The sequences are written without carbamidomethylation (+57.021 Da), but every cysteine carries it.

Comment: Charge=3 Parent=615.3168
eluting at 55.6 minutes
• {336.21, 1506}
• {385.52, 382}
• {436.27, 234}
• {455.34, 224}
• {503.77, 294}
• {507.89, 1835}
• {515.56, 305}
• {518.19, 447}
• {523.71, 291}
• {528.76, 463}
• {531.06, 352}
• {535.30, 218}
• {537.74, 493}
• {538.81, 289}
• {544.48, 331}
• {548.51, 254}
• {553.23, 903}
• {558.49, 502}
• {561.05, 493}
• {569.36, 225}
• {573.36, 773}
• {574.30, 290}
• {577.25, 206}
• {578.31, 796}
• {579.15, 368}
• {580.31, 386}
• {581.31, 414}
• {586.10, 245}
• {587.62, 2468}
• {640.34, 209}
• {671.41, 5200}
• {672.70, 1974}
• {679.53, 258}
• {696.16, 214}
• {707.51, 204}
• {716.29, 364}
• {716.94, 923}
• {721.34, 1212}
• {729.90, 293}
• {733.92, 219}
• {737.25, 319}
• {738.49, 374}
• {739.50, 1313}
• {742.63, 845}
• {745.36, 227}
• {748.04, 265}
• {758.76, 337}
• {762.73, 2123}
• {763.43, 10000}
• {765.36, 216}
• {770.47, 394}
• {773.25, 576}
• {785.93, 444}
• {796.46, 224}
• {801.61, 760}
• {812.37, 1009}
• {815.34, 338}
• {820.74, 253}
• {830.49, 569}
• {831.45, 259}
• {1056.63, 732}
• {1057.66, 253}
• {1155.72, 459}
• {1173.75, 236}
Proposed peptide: ELCGKEIPFVPNQGQK
Probability: 90%
Calculated monoisotopic mass: 1842.9298 Da
Mass error: -0.7 ppm
Matched intensity: 31%
Backbone bonds with an ion: 5 of 15
Precursor neutral mass: 1842.929 Da
What each peak is:
• {336.21, 1506} (y6^2)
• {385.52, 382} (?)
• {436.27, 234} (?)
• {455.34, 224} (?)
• {503.77, 294} (?)
• {507.89, 1835} (y9^2)
• {515.56, 305} (?)
• {518.19, 447} (?)
• {523.71, 291} (?)
• {528.76, 463} (?)
• {531.06, 352} (?)
• {535.30, 218} (?)
• {537.74, 493} (?)
• {538.81, 289} (?)
• {544.48, 331} (?)
• {548.51, 254} (?)
• {553.23, 903} (?)
• {558.49, 502} (?)
• {561.05, 493} (?)
• {569.36, 225} (?)
• {573.36, 773} (?)
• {574.30, 290} (?)
• {577.25, 206} (?)
• {578.31, 796} (?)
• {579.15, 368} (?)
• {580.31, 386} (?)
• {581.31, 414} (?)
• {586.10, 245} (?)
• {587.62, 2468} (b10^2)
• {640.34, 209} (?)
• {671.41, 5200} (y6)
• {672.70, 1974} (?)
• {679.53, 258} (?)
• {696.16, 214} (?)
• {707.51, 204} (?)
• {716.29, 364} (?)
• {716.94, 923} (?)
• {721.34, 1212} (y13^2)
• {729.90, 293} (?)
• {733.92, 219} (?)
• {737.25, 319} (?)
• {738.49, 374} (?)
• {739.50, 1313} (?)
• {742.63, 845} (?)
• {745.36, 227} (?)
• {748.04, 265} (?)
• {758.76, 337} (?)
• {762.73, 2123} (?)
• {763.43, 10000} (?)
• {765.36, 216} (?)
• {770.47, 394} (y7)
• {773.25, 576} (?)
• {785.93, 444} (?)
• {796.46, 224} (?)
• {801.61, 760} (y14^2)
• {812.37, 1009} (b7-18)
• {815.34, 338} (?)
• {820.74, 253} (?)
• {830.49, 569} (b7)
• {831.45, 259} (b7 13C)
• {1056.63, 732} (?)
• {1057.66, 253} (?)
• {1155.72, 459} (?)
• {1173.75, 236} (b10)

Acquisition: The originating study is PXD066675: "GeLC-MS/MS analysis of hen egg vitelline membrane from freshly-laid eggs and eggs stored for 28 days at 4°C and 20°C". The sample was obtained from Gallus gallus. Conditions of this sample: strain: Lohmann Tradition laying hens; material: egg vitelline membrane; time: 0 days (freshly laid); treatment: none (freshly laid). Protease for the digest: trypsin. Acquisition was done on LTQ Orbitrap Velos. Fragments were measured at unit resolution, so match them within 0.5 m/z.